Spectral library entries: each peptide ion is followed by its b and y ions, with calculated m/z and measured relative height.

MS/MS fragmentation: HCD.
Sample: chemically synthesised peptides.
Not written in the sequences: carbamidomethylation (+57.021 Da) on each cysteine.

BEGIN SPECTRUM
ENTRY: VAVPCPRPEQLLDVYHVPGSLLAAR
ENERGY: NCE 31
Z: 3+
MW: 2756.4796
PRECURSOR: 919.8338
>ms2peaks
m/z: 171.113 Int.: 0.128 (b2)
m/z: 175.119 Int.: 0.035 (y1)
m/z: 270.181 Int.: 0.035 (b3)
m/z: 317.193 Int.: 0.006 (y3)
m/z: 392.737 Int.: 0.012 (y8^2)
m/z: 430.277 Int.: 0.010 (y4)
m/z: 510.801 Int.: 0.017 (y10^2)
m/z: 592.333 Int.: 0.012 (y11^2)
m/z: 624.332 Int.: 0.008 (b11^2)
m/z: 641.867 Int.: 0.011 (y12^2)
m/z: 687.415 Int.: 0.020 (y7)
m/z: 699.380 Int.: 0.008 (y13^2)
m/z: 738.387 Int.: 0.064 (b13^2)
m/z: 780.419 Int.: 0.012 (b7)
m/z: 784.468 Int.: 1.000 (y8)
m/z: 787.922 Int.: 0.033 (b14^2)
m/z: 869.453 Int.: 0.009 (b15^2)
m/z: 883.536 Int.: 0.181 (y9)
m/z: 937.983 Int.: 0.104 (b16^2)
m/z: 987.517 Int.: 0.057 (b17^2)
m/z: 1006.514 Int.: 0.012 (b9)
m/z: 1020.595 Int.: 0.115 (y10)
m/z: 1116.118 Int.: 0.008 (y20^2)
m/z: 1134.572 Int.: 0.009 (b10)
m/z: 1183.658 Int.: 0.045 (y11)
m/z: 1244.660 Int.: 0.102 (y22^2)
m/z: 1247.656 Int.: 0.011 (b11)
m/z: 1256.673 Int.: 0.005 (b23^2)
m/z: 1282.727 Int.: 0.012 (y12)
m/z: 1360.741 Int.: 0.015 (b12)
m/z: 1397.754 Int.: 0.014 (y13)
m/z: 1475.767 Int.: 0.095 (b13)
m/z: 1574.836 Int.: 0.044 (b14)
m/z: 1737.899 Int.: 0.120 (b15)
END SPECTRUM

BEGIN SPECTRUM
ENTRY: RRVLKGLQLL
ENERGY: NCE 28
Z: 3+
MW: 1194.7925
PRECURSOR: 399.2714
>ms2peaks
m/z: 132.102 Int.: 0.303 (y1)
m/z: 157.108 Int.: 0.005 (b2^2)
m/z: 206.643 Int.: 0.002 (b3^2)
m/z: 245.186 Int.: 0.158 (y2)
m/z: 263.185 Int.: 0.004 (b4^2)
m/z: 327.232 Int.: 0.016 (b5^2)
m/z: 355.743 Int.: 0.053 (b6^2)
m/z: 373.245 Int.: 0.001 (y3)
m/z: 412.285 Int.: 0.106 (b7^2)
m/z: 476.314 Int.: 1.000 (b8^2)
m/z: 525.362 Int.: 0.013 (b4)
m/z: 532.856 Int.: 0.442 (b9^2)
m/z: 653.457 Int.: 0.002 (b5)
m/z: 710.478 Int.: 0.001 (b6)
m/z: 823.562 Int.: 0.003 (b7)
m/z: 951.621 Int.: 0.002 (b8)
END SPECTRUM

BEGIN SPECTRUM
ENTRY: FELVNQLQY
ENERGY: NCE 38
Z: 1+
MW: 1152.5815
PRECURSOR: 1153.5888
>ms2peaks
m/z: 182.081 Int.: 0.021 (y1)
m/z: 277.118 Int.: 1.000 (b2)
m/z: 310.140 Int.: 0.024 (y2)
m/z: 390.202 Int.: 0.374 (b3)
m/z: 423.224 Int.: 0.003 (y3)
m/z: 489.271 Int.: 0.043 (b4)
m/z: 603.314 Int.: 0.018 (b5)
m/z: 731.372 Int.: 0.020 (b6)
END SPECTRUM

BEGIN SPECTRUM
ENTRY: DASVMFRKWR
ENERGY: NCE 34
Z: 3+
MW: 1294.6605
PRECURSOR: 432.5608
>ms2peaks
m/z: 175.119 Int.: 0.271 (y1)
m/z: 187.071 Int.: 0.124 (b2)
m/z: 274.103 Int.: 0.019 (b3)
m/z: 323.201 Int.: 0.006 (y4^2)
m/z: 361.198 Int.: 0.028 (y2)
m/z: 396.735 Int.: 0.074 (y5^2)
m/z: 462.255 Int.: 0.312 (y6^2)
m/z: 489.293 Int.: 0.020 (y3)
m/z: 511.789 Int.: 0.287 (y7^2)
m/z: 555.305 Int.: 1.000 (y8^2)
m/z: 590.824 Int.: 0.075 (y9^2)
m/z: 935.477 Int.: 0.010 (b8)
END SPECTRUM

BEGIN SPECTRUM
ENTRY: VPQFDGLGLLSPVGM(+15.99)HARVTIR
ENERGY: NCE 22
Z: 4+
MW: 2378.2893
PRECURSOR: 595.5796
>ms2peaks
m/z: 175.119 Int.: 0.010 (y1)
m/z: 197.128 Int.: 0.012 (b2)
m/z: 284.844 Int.: 0.005 (y7^3)
m/z: 325.187 Int.: 0.006 (b3)
m/z: 418.236 Int.: 0.316 (y11^3)
m/z: 447.247 Int.: 0.266 (y12^3)
m/z: 484.942 Int.: 0.111 (y13^3)
m/z: 522.636 Int.: 0.011 (y14^3)
m/z: 528.790 Int.: 0.036 (y9^2)
m/z: 541.643 Int.: 0.020 (y15^3)
m/z: 578.324 Int.: 0.047 (y10^2)
m/z: 626.851 Int.: 1.000 (y11^2)
m/z: 644.304 Int.: 0.017 (b6)
m/z: 670.367 Int.: 0.658 (y12^2)
m/z: 726.909 Int.: 0.168 (y13^2)
m/z: 728.397 Int.: 0.024 (y20^3)
m/z: 757.388 Int.: 0.027 (b7)
m/z: 783.451 Int.: 0.010 (y14^2)
m/z: 811.962 Int.: 0.012 (y15^2)
m/z: 814.409 Int.: 0.136 (b8)
m/z: 927.493 Int.: 0.218 (b9)
m/z: 1040.578 Int.: 0.061 (b10)
m/z: 1127.609 Int.: 0.022 (b11)
END SPECTRUM